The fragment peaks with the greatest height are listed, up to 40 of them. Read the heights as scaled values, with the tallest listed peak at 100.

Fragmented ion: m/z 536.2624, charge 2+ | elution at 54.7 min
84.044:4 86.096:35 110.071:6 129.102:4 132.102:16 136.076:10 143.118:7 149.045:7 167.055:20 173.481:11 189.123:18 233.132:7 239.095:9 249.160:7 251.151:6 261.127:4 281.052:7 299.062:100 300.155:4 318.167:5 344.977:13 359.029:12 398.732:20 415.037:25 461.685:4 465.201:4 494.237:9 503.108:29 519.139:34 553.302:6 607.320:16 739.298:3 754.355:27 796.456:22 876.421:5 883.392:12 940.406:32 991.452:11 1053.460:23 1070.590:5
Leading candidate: HLQDLM[+15.9949]EGL
P(correct): 0.99
Modifications: oxidation on M6
Chemical formula: C45H74N12O16S
Calculated mass: 1070.5066 Da
Intensity explained: 28%
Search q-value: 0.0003
Protein: DNA topoisomerase 1 (TOP1, P11387)
Protein positions: 576-584
Stretches of unproven order: H1-L2, Q3-D4
Annotation: 132.102 [y1], 189.123 [y2], 318.167 [y3], 465.201 [y4], 251.151 [b2], 494.237 [b4], 607.320 [b5], 754.355 [b6], 883.392 [b7], 300.155 [y3-H2O], 876.421 [b8-CH4SO], 84.044 [imm E-H2O], 86.096 [imm L/I], 110.071 [imm H]

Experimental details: Sample organism: Homo sapiens. Sample conditions: run type: fraction series; strain: SK-N-MC expressing HLA-A*02:01; material: cells; health: Ewing sarcoma; treatment: untreated; extract: HLA class I peptides (bb7.2 immunoprecipitation); fraction: 7. The peptides were analyzed without enzymatic digestion. Acquisition instrument: Orbitrap Fusion.